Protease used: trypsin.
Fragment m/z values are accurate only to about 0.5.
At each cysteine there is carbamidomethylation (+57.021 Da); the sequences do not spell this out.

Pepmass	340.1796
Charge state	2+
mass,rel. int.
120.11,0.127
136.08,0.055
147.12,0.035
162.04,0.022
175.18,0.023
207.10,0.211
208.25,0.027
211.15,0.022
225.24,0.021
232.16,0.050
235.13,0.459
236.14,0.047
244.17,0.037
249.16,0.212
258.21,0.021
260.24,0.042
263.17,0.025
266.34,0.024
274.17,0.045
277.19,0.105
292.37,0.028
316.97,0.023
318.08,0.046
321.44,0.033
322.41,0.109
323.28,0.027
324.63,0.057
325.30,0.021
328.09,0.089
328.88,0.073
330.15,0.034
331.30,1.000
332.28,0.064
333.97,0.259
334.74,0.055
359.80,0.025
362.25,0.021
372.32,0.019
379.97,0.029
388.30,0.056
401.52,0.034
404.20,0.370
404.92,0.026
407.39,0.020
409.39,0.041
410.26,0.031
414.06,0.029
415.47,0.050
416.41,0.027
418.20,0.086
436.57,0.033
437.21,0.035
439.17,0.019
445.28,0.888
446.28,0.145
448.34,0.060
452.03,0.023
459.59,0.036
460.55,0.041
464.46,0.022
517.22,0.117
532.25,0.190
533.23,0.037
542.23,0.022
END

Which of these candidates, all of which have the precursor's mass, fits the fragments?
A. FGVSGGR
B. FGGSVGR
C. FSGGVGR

Option C.

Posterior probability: 99%
Ions assigned: 175.18 [y1], 207.10 [a2], 232.16 [y2], 235.13 [b2], 274.17 [b3-18], 388.30 [y4], 445.28 [y5], 446.28 [y5 M+1], 448.34 [b5], 532.25 [y6], 533.23 [y6 M+1]